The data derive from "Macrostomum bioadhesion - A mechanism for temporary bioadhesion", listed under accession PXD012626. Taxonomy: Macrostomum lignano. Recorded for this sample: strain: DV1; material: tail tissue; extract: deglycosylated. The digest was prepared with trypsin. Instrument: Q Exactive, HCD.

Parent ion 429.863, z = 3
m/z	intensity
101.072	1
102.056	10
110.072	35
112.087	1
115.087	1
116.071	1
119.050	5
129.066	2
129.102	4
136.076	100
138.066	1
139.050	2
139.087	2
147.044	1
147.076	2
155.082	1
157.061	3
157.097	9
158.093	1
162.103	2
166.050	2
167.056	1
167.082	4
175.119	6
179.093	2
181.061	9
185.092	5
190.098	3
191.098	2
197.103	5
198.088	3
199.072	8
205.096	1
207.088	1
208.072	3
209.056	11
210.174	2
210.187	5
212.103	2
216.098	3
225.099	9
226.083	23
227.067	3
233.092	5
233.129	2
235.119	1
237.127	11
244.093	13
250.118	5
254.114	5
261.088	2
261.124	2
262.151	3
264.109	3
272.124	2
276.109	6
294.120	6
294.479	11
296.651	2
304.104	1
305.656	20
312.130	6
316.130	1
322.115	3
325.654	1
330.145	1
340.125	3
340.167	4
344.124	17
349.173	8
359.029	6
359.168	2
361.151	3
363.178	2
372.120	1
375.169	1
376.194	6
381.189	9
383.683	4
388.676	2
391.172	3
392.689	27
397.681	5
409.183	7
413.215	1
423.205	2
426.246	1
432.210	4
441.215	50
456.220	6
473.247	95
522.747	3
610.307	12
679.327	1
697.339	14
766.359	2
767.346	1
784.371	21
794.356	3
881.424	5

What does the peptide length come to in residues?
11 residues long.

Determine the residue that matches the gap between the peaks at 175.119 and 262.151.
The gap equals 87.032 and corresponds to serine (S), which has a residue mass of 87.032.

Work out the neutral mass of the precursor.
Neutral mass: 1286.567 Da; formula: (m/z − 1.00728) × 3.

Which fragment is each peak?
175.119 [y1], 262.151 [y2], 376.194 [y3], 473.247 [y4], 237.127 [y4 2+], 610.307 [y5], 305.656 [y5 2+], 697.339 [y6], 349.173 [y6 2+], 784.371 [y7], 392.689 [y7 2+], 881.424 [y8], 441.215 [y8 2+], 294.479 [y8 3+], 522.747 [y9 2+], 244.093 [b2], 158.093 [y1-NH3], 359.168 [y3-NH3], 456.220 [y4-NH3], 296.651 [y5-H2O 2+], 679.327 [y6-H2O], 340.167 [y6-H2O 2+], 766.359 [y7-H2O], 767.346 [y7-NH3], 383.683 [y7-H2O 2+], 432.210 [y8-H2O 2+], 226.083 [b2-H2O], 227.067 [b2-NH3], 102.056 [a1], 216.098 [a2], 157.097 [internal PS-CO], 167.082 [internal PS-H2O], 185.092 [internal PS], 197.103 [internal SH-CO], 207.088 [internal SH-H2O], 212.103 [internal PN], 225.099 [internal SH], 233.129 [internal YP-CO], 235.119 [internal HP], 254.114 [internal PSS-H2O], 261.124 [internal YP], 272.124 [internal PSS], 294.120 [internal SSH-H2O], 312.130 [internal SSH], 375.169 [internal NYP], 409.183 [internal PSSH], 110.072 [imm. H], 112.087 [imm. R-NH3], 136.076 [imm. Y]

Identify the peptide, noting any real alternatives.
ENYPSSHPNSR
Chance of being right: 0.99
Alternatives: nothing close